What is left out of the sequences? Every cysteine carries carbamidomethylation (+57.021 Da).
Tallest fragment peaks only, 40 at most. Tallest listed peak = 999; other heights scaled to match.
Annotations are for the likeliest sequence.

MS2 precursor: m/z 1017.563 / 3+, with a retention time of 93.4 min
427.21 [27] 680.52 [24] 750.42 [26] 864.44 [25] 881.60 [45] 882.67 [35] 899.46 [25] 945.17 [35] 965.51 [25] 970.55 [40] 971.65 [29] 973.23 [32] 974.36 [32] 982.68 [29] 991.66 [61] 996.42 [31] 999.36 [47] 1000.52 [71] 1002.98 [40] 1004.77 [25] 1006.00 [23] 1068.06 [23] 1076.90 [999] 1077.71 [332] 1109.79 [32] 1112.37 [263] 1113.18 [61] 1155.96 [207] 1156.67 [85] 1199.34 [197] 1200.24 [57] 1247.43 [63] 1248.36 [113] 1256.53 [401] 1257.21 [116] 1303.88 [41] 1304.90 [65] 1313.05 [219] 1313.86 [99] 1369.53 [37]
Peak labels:
b4: 427.21
b9: 899.46
b10: 996.42
y18^2+: 1076.90
y19^2+: 1112.37
y20^2+: 1155.96
y21^2+: 1199.34
b12 or y22^2+: 1256.53
y23^2+: 1313.05
Proposed peptide: ISIIINSSAPPYIVQNELKPEQVEQLK
Estimated probability: 0.90
Mods: none
Calculated monoisotopic mass: 3049.6700 Da
Intensity explained: 57%
Bond coverage: 6 of 26
Precursor neutral mass: 3049.667 Da

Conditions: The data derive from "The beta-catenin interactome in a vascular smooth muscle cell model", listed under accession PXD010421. Species of origin: Rattus norvegicus. The peptides result from digestion with trypsin. MS2 spectra: CID, acquired on LTQ Orbitrap Elite. Fragment m/z values are accurate only to about 0.5.